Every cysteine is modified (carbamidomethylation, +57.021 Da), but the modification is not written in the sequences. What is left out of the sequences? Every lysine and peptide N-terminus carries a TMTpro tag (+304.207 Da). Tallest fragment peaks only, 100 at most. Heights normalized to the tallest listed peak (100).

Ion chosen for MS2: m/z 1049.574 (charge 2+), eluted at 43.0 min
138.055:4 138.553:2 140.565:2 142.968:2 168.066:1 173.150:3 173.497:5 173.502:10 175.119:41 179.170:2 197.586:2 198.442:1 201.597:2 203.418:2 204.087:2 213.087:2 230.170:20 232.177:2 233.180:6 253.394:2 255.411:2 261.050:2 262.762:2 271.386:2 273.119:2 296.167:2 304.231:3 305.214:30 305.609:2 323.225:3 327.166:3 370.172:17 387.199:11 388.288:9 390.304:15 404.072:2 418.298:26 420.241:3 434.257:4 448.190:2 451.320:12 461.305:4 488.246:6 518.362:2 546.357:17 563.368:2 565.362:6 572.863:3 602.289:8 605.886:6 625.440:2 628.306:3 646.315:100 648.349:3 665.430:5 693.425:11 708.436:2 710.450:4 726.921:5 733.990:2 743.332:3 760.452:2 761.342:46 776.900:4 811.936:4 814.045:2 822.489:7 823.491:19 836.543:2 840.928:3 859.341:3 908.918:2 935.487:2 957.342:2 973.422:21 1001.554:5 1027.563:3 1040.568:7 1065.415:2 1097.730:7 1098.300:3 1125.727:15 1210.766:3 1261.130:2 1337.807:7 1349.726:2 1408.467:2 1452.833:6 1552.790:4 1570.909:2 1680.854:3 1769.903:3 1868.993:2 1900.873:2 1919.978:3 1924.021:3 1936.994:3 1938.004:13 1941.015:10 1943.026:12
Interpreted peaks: 175.119: y1 | 387.199: y3 | 488.246: y4 | 646.315: y6 | 761.342: y7 | 973.422: y9 | 1552.790: y11 | 776.900: y11++ | 1680.854: y12 | 840.928: y12++ | 418.298: b1 | 546.357: b2 | 693.425: b3 | 1125.727: b4 | 1337.807: b6 | 1452.833: b7 | 726.921: b7++ | 1924.021: b12 | 273.119: y2-NH3 | 370.172: y3-NH3 | 628.306: y6-H2O | 743.332: y7-H2O | 859.341: y8-NH3 | 390.304: a1 | 518.362: a2 | 665.430: a3 | 1097.730: a4 | 1040.568: prec-H2O++ | 213.087: internal PD | 708.436: internal QFK | 305.214: cleaved tag
Peptide candidates:
* IQFKPDDGTTPDR 99%
Mods: only the fixed ones
Protein match: Far upstream element-binding protein 1 (Fubp1, Q32PX7)
Residues: 304-316

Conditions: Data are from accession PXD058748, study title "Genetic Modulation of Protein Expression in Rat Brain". This sample is of Rattus norvegicus origin. Experimental condition: material: whole brain. Proteins were subjected to digestion with trypsin. These are HCD spectra acquired on Orbitrap Fusion.